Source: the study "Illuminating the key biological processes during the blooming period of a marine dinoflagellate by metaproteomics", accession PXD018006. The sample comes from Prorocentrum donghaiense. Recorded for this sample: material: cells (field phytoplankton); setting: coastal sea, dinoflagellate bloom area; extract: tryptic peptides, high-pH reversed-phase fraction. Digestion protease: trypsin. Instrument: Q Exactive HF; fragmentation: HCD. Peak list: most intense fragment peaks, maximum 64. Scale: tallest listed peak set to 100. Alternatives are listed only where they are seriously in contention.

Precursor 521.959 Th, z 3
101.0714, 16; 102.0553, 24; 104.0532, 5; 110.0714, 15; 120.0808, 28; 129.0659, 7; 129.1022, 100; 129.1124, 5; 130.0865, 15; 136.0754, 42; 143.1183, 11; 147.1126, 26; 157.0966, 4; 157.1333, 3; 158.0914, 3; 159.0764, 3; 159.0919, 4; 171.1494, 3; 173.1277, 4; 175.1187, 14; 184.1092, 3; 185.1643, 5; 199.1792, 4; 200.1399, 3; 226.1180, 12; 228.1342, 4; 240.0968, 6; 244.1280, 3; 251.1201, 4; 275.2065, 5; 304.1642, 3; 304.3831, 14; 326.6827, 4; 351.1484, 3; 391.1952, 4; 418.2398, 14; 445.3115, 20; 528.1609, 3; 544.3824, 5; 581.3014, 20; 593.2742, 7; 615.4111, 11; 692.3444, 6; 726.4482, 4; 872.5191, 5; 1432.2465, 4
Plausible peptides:
#1 DKFMAVEQAVGLKK (prob. 99%)
PTMs: none | Formula: C70H118N18O20S | Monoisotopic mass: 1562.8490 Da | Intensity explained: 59% | Stretches of unproven order: D1-K2, M4-A5, E7-Q8, G11-L12
Explained peaks: 147.1126 y1; 275.2065 y2; 445.3115 y4; 544.3824 y5; 615.4111 y6; 872.5191 y8; 244.1280 b2; 391.1952 b3; 593.2742 b5; 692.3444 b6; 129.1022 y1-H2O; 130.0865 y1-NH3; 726.4482 y7-NH3; 226.1180 b2-H2O; 228.1342 internal AVG; 101.0714 immonium Q; 102.0553 immonium E; 104.0532 immonium M; 120.0808 immonium F